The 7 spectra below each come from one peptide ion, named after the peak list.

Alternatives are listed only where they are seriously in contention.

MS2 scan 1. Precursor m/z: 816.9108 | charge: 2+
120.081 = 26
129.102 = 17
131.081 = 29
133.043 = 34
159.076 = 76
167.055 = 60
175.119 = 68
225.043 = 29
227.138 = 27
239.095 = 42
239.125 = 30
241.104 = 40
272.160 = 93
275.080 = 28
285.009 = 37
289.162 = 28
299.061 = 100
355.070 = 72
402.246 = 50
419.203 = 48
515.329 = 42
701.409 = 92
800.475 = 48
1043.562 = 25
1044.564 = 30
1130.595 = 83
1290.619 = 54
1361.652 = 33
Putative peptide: SALAC(+57.02)SNEVWILNR, probability 99%
Precursor error: -1.2 ppm
Intensity explained: 59%
From protein: Aminopeptidase N (Anpep, P15684)
Location: 829-842
Identified fragments: 272.160 = b3 | 701.409 = y5 | 1130.595 = y9 | 159.076 = b2 | 175.119 = y1 | 1290.619 = y10 | 402.246 = y3 | 800.475 = y6 | 515.329 = y4 | 133.043 = imm C(cam) | 1361.652 = y11 | 1044.564 = y8 13C | 131.081 = a2 | 289.162 = y2 | 1043.562 = y8

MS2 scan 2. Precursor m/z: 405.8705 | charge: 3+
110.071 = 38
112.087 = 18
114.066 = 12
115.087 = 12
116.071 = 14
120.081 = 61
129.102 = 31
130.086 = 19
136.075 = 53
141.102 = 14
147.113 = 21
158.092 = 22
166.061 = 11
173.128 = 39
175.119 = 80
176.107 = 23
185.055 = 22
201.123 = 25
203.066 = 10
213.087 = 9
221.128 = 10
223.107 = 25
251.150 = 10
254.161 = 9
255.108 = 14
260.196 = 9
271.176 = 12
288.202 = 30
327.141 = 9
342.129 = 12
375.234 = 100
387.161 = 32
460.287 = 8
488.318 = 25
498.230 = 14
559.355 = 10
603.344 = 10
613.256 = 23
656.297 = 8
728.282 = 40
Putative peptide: DDRPEDLSLR, probability 99%
Precursor error: +0.4 ppm
Intensity explained: 53%
From protein: Afamin (Afm, P36953)
Location: 320-329
Identified fragments: 375.234 = y3 | 175.119 = y1 | 728.282 = b6 | 173.128 = internal-LS-CO | 387.161 = b3 | 288.202 = y2 | 488.318 = y4 | 201.123 = internal-LS | 613.256 = b5 | 158.092 = y1-NH3 | 112.087 = imm R-NH3 | 498.230 = internal-DRPE | 342.129 = internal-PED | 271.176 = y2-NH3 | 603.344 = y5 | 203.066 = a2 | 254.161 = internal-RP

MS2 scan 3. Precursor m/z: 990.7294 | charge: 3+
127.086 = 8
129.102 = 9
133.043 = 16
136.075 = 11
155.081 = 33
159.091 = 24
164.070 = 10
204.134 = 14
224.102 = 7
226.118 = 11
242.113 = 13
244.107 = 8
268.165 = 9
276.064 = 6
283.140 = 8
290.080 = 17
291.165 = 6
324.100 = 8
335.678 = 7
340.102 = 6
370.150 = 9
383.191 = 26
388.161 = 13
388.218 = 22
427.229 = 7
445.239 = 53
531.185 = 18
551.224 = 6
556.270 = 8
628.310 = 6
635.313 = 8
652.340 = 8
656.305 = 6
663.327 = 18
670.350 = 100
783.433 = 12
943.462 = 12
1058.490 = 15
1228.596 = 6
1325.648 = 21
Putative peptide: GDGWYC(+57.02)EC(+57.02)SPGSC(+57.02)EPGLDC(+57.02)LPQGPSGK, probability 90%
Precursor error: -2.1 ppm
Intensity explained: 90%
From protein: Uromodulin (Umod, A6I8L1)
Location: 184-210
Identified fragments: 670.350 = y7 | 445.239 = y5 | 155.081 = internal-PG | 383.191 = internal-PGLD | 159.091 = imm W | 388.218 = y4 | 1325.648 = y13 | 531.185 = internal-PGSC(+57.02)E | 663.327 = y13 2+ | 290.080 = internal-C(+57.02)E | 133.043 = imm C(cam) | 1058.490 = y10 | 204.134 = y2 | 242.113 = internal-SPG | 943.462 = y9 | 783.433 = y8 | 226.118 = internal-PQ | 136.075 = imm Y | 129.102 = y1-H2O | 268.165 = internal-PGL | 127.086 = internal-PG-CO | 244.107 = internal-GW | 556.270 = y6-NH3 | 652.340 = y7-H2O | 283.140 = internal-PQG | 324.100 = internal-YC(+57.02) | 224.102 = internal-SPG-H2O | 335.678 = y7 2+ | 427.229 = y5-H2O | 656.305 = internal-PGLDC(+57.02)L | 1228.596 = y12 | 276.064 = internal-DC(+57.02) | 291.165 = y3

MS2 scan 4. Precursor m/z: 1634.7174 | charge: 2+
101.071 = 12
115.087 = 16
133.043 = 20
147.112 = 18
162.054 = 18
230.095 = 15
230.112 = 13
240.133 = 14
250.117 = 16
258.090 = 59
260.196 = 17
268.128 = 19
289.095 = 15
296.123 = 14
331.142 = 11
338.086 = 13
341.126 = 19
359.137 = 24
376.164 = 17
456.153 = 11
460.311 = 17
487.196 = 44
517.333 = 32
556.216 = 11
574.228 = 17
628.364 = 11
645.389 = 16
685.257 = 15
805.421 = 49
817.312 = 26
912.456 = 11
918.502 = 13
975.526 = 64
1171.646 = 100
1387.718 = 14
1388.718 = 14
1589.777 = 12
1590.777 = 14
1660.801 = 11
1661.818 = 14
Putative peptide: ESPC(+57.02)TQSQDSC(+57.02)SLQASDSEPVGLC(+57.02)QGSLIK, probability 90%
Precursor error: -3.9 ppm
Intensity explained: 80%
From protein: Fetuin-B (Fetub, Q9QX79)
Location: 214-243
Identified fragments: 1171.646 = y11 | 975.526 = y9 | 258.090 = internal-PC(+57.02) | 805.421 = y7 | 487.196 = internal-PC(+57.02)TQ | 517.333 = y5 | 359.137 = internal-PC(+57.02)T | 133.043 = imm C(cam) | 341.126 = internal-PC(+57.02)T-H2O | 147.112 = y1 | 260.196 = y2 | 574.228 = internal-PC(+57.02)TQS | 460.311 = y4 | 645.389 = y6 | 289.095 = internal-C(+57.02)Q | 685.257 = b6-H2O | 230.095 = internal-PC(+57.02)-CO | 1388.718 = y13 13C | 1387.718 = y13 | 296.123 = b3-H2O | 1590.777 = y15 13C | 230.112 = internal-TQ | 918.502 = y8 | 1589.777 = y15 | 101.071 = imm Q | 1660.801 = y16 | 456.153 = b4-H2O | 628.364 = y6-NH3 | 331.142 = internal-GLC(+57.02)

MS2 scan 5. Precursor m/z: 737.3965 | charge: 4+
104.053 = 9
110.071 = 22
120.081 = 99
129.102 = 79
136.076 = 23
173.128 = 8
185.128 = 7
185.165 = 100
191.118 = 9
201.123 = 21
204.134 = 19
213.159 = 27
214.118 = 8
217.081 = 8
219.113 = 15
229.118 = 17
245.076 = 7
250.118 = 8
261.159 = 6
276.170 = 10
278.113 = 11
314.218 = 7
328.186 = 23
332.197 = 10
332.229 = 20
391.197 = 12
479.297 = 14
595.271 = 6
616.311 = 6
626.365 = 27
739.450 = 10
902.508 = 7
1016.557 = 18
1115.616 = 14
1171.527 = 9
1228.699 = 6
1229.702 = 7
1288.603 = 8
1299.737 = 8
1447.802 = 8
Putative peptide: IVDLMKQLDEDTVFALVNYIFFKGK, probability 99%
Precursor error: -1.5 ppm
Intensity explained: 92%
Identified fragments: 185.165 = a2 | 120.081 = imm F | 129.102 = y1-H2O | 213.159 = b2 | 626.365 = y5 | 328.186 = b3 | 136.076 = imm Y | 201.123 = internal-TV | 332.229 = y3 | 204.134 = y2 | 1016.557 = y8 | 229.118 = internal-DL | 219.113 = internal-FA | 1115.616 = y9 | 479.297 = y4 | 391.197 = internal-NYI | 278.113 = internal-NY | 739.450 = y6 | 276.170 = internal-FK | 332.197 = internal-FAL | 104.053 = imm M | 191.118 = internal-FA-CO | 217.081 = internal-DT | 173.128 = internal-TV-CO | 1299.737 = y11 | 250.118 = internal-NY-CO | 214.118 = internal-VN | 185.128 = internal-AL | 314.218 = y3-H2O | 902.508 = y7 | 245.076 = internal-DE | 1229.702 = y10 13C | 261.159 = internal-IF | 1228.699 = y10

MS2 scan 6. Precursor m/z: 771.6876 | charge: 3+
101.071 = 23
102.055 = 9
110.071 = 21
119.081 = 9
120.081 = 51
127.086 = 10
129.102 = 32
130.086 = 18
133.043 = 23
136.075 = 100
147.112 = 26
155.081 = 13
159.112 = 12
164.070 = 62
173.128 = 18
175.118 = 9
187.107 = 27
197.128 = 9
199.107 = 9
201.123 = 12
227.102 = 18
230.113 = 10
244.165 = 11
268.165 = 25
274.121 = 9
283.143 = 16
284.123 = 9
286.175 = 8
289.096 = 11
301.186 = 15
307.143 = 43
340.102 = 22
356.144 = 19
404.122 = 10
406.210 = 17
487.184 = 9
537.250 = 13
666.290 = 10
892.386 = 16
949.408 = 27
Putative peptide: VSVLC(+57.02)QDGYLTQGPEEMVC(+57.02)K, probability 90%
Precursor error: -3.3 ppm
Intensity explained: 68%
Identified fragments: 136.075 = imm Y | 307.143 = y2 | 129.102 = y1-H2O | 949.408 = y8 | 187.107 = b2 | 147.112 = y1 | 268.165 = b3-H2O | 101.071 = imm Q | 133.043 = imm C(cam) | 356.144 = internal-PEE | 130.086 = y1-NH3 | 227.102 = internal-PE | 406.210 = y3 | 892.386 = y7 | 155.081 = internal-GP | 537.250 = y4 | 159.112 = a2 | 289.096 = internal-C(+57.02)Q | 404.122 = internal-C(+57.02)QD | 230.113 = internal-TQ | 666.290 = y5 | 127.086 = internal-GP-CO | 274.121 = internal-LC(+57.02) | 487.184 = internal-PEEM | 284.123 = internal-GPE | 102.055 = imm E | 199.107 = internal-PE-CO | 286.175 = b3

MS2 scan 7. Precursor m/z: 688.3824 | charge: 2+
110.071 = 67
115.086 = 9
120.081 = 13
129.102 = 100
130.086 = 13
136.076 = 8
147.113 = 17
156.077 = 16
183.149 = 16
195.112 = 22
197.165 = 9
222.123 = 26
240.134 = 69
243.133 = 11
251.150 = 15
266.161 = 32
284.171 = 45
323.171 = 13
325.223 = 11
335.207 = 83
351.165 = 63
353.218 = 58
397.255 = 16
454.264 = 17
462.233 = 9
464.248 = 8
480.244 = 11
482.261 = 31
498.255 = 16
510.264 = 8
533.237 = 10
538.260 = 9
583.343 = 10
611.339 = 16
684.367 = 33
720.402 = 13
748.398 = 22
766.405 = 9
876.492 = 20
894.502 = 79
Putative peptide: (-17.03)-QKLEPLGTELHK, probability 99%
Precursor error: -0.3 ppm
Intensity explained: 74%
From protein: Apolipoprotein A-I (Apoa1, P04639)
Location: 140-151
Identified fragments: 129.102 = y1-H2O | 335.207 = b3-H2O | 894.502 = y8 | 240.134 = b2 | 110.071 = imm H | 353.218 = b3 | 284.171 = y2 | 684.367 = y6 | 266.161 = y2-H2O | 482.261 = b4 | 222.123 = b2-H2O | 876.492 = y8-H2O | 147.113 = y1 | 454.264 = a4 | 611.339 = internal-PLGTEL | 498.255 = internal-PLGTE | 397.255 = y3 | 251.150 = internal-LH | 130.086 = y1-NH3 | 243.133 = internal-LE | 325.223 = a3 | 464.248 = b4-H2O

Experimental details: The biological material was derived from Rattus norvegicus. Proteins were subjected to digestion with trypsin.